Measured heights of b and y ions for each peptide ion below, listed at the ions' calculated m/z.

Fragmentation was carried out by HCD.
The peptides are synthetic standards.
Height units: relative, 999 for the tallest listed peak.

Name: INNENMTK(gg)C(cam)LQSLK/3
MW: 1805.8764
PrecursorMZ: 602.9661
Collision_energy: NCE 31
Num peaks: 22
147.1128 609 y1
228.1343 380 b2
260.1969 190 y2
342.1772 50 b3
347.2289 569 y3
374.7047 40 y6^2
475.2875 300 y4
495.7737 200 y7^2
546.2975 250 y8^2
585.2627 60 b5
588.3715 340 y5
611.8177 120 y9^2
668.8392 100 y10^2
733.3605 290 y11^2
748.4022 999 y6
790.3820 420 y12^2
830.8927 170 b13^2
847.4034 480 y13^2
990.5401 300 y7
1091.5878 440 y8
1222.6283 140 y9
1336.6711 140 y10

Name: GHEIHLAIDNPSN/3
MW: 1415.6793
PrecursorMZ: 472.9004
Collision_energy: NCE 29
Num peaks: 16
133.0608 430 y1
195.0876 160 b2
287.6403 100 b5^2
317.1456 60 y3
324.1302 70 b3
344.1823 150 b6^2
379.7008 490 b7^2
436.2429 120 b8^2
493.7563 809 b9^2
550.7778 999 b10^2
574.2732 150 b5
687.3573 80 b6
758.3944 150 b7
871.4785 50 b8
986.5054 120 b9
1100.5483 90 b10

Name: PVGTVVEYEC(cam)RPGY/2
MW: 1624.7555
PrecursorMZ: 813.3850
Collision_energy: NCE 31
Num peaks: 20
197.1284 500 b2
254.1499 390 b3
336.1554 170 y3
355.1976 480 b4
454.2660 260 b5
492.2565 90 y4
553.3344 100 b6
645.8110 10 b11^2
652.2872 300 y5
682.3770 40 b7
781.3298 230 y6
845.4404 10 b8
944.3931 529 y7
1073.4357 719 y8
1172.5040 999 y9
1271.5725 400 y10
1290.6147 30 b11
1372.6201 140 y11
1429.6416 789 y12
1528.7101 110 y13

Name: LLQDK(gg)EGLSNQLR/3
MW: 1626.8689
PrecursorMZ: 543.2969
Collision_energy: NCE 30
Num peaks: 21
175.1190 210 y1
227.1754 250 b2
288.2030 110 y2
309.1719 50 y5^2
355.2340 50 b3
365.7140 20 y6^2
416.2616 140 y3
470.2609 40 b4
530.3045 340 y4
579.8149 120 y9^2
617.3365 999 y5
637.3284 120 y10^2
701.3577 150 y11^2
712.3988 260 b5
730.4206 160 y6
757.8997 200 y12^2
787.4421 569 y7
898.4629 110 b7
916.4847 280 y8
1158.6226 30 y9
1273.6495 30 y10

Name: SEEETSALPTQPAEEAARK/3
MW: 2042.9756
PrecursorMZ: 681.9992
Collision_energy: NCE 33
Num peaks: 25
217.0819 480 b2
346.1245 180 b3
436.2352 190 y8^2
445.2881 60 y4
475.1671 70 b4
500.2645 40 y9^2
550.7884 40 y10^2
574.3307 80 y5
576.2148 30 b5
599.3148 919 y11^2
655.8568 260 y12^2
691.3754 60 y13^2
703.3734 80 y6
734.2839 20 b7
734.8914 100 y14^2
774.4105 70 y7
785.4152 110 y15^2
847.3680 20 b8
849.9365 50 y16^2
871.4632 999 y8
914.4578 50 y17^2
999.5218 90 y9
1100.5695 80 y10
1197.6222 649 y11
1310.7063 30 y12

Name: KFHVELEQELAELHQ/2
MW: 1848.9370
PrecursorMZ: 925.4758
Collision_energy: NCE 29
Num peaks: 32
147.0764 150 y1
276.1707 60 b2
284.1353 999 y2
397.2194 310 y3
413.2296 270 b3
512.2980 290 b4
526.2620 170 y4
570.7878 100 b9^2
597.2991 170 y5
627.3299 100 b10^2
641.3406 180 b5
662.8484 190 b11^2
710.3832 110 y6
727.3698 230 b12^2
754.4246 150 b6
783.9117 120 b13^2
787.8941 579 y13^2
839.4258 80 y7
852.4412 350 b14^2
861.4283 230 y14^2
883.4672 160 b7
967.4843 90 y8
1011.5258 80 b8
1096.5270 140 y9
1140.5684 120 b9
1209.6110 150 y10
1253.6525 120 b10
1324.6896 110 b11
1338.6536 230 y11
1437.7220 130 y12
1453.7322 160 b12
1566.8163 120 b13

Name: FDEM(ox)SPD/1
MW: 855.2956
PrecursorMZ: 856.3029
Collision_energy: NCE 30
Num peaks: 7
231.0975 999 y2
263.1026 450 b2
318.1296 350 y3
392.1452 619 b3
465.1650 140 y4
539.1806 509 b4
626.2126 330 b5

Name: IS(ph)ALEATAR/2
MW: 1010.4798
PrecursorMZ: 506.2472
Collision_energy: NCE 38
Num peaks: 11
175.1190 440 y1
246.1561 90 y2
281.0897 50 b2
330.6874 10 y6^2
347.2037 170 y3
352.1268 20 b3
418.2408 859 y4
547.2834 999 y5
660.3675 460 y6
731.4046 360 y7
898.4030 30 y8

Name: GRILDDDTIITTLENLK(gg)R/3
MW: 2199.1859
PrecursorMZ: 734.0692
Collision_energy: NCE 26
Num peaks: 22
175.1190 150 y1
417.2568 160 y2
443.7169 80 b8^2
494.2827 120 y7^2
500.2589 190 b9^2
530.3409 120 y3
544.8066 170 y8^2
556.8010 370 b10^2
601.3486 150 y9^2
607.3248 180 b11^2
644.3839 470 y4
657.8486 90 b12^2
714.3907 80 b13^2
773.4265 999 y5
892.4755 140 b16^2
987.5582 440 y7
999.5106 969 b9
1013.5444 190 b17^2
1088.6058 829 y8
1112.5946 370 b10
1201.6899 180 y9
1213.6423 90 b11

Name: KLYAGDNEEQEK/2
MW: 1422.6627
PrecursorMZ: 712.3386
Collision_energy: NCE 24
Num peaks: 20
147.1128 150 y1
242.1863 360 b2
276.1554 140 y2
404.2140 100 y3
405.2496 200 b3
476.2867 220 b4
533.2566 120 y4
574.7646 20 b10^2
591.7491 210 y10^2
639.2858 50 b11^2
648.3351 280 b6
662.2991 60 y5
762.3781 40 b7
776.3421 300 y6
948.3905 549 y8
1019.4276 529 y9
1148.5219 130 b10
1182.4910 999 y10
1277.5645 190 b11
1295.5750 450 y11

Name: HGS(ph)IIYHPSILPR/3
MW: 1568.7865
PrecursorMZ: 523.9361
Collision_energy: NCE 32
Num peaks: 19
175.1190 80 y1
195.0876 110 b2
272.1717 60 y2
341.7159 380 y6^2
362.0860 40 b3
385.2558 90 y3
410.2454 60 y7^2
444.6918 40 b7^2
475.1701 20 b4
491.7771 40 y8^2
498.3398 130 y4
548.3191 20 y9^2
585.3719 320 y5
588.2542 160 b5
682.4246 999 y6
751.3174 160 b6
819.4835 110 y7
888.3764 20 b7
982.5469 60 y8